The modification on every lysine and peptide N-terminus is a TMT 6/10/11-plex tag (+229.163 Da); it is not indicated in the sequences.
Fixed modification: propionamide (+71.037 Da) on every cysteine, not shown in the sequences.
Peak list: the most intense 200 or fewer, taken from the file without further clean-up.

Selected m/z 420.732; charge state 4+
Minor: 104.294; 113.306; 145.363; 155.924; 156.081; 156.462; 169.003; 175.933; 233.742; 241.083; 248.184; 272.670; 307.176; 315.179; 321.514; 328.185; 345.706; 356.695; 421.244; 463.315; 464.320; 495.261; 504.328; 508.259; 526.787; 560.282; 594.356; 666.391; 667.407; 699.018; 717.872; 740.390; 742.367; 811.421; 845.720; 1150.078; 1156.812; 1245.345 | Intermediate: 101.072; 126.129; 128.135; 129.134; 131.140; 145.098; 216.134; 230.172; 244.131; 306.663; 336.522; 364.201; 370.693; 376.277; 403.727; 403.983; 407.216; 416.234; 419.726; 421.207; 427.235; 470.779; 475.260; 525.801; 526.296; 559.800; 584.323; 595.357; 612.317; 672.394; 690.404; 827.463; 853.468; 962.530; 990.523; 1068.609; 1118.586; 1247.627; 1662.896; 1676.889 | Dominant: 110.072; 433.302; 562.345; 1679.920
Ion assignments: y2 433.302 | parent 1679.920 | immonium H 110.072 | y3 562.345 | b6 990.523 | a3 584.323 | b4++ 370.693 | a6 962.530 | immonium Q 101.072 | b5++ 427.235 | y6++ 470.779 | b2 475.260 | y7-NH3++ 526.296 | y4-H2O 672.394 | b5 853.468 | b8 1247.627 | y1 376.277 | b3 612.317 | y7 1068.609 | b3++ 306.663 | y4 690.404 | b7++ 559.800 | b7 1118.586 | parent-H2O++++ 416.234 | y5 827.463 | reporter ion 131.140 | reporter ion 126.129 | y7-H2O++ 525.801 | whole tag 230.172 | reporter ion 129.134 | reporter ion 128.135 | y3-H2O++ 272.670 | y4++ 345.706 | internal LHQE 508.259
ID: ACHQLHQEGK
Estimated confidence: 99%
PTMs: only the fixed ones
Theoretical neutral mass: 1678.8979 Da
Intensity explained: 62%
Backbone bonds with an ion: 8 of 9
Protein: Aflatoxin B1 aldehyde reductase member 2 (Akr7a2, Q8CG76)
Location: 163-172
Species: Mus musculus
Order not shown by the fragments: A1-C2

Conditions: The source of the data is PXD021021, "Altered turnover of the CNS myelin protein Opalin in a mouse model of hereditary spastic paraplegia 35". Biological source: Mus musculus. Experimental condition: material: brain myelin; mixed conditions: wild type and FA2H knockout at 6, 13 and 17 months. Digestion: trypsin. The data come from LTQ Orbitrap Velos. Fragment m/z values are singly charged equivalents where a charge could be assigned, and as recorded otherwise.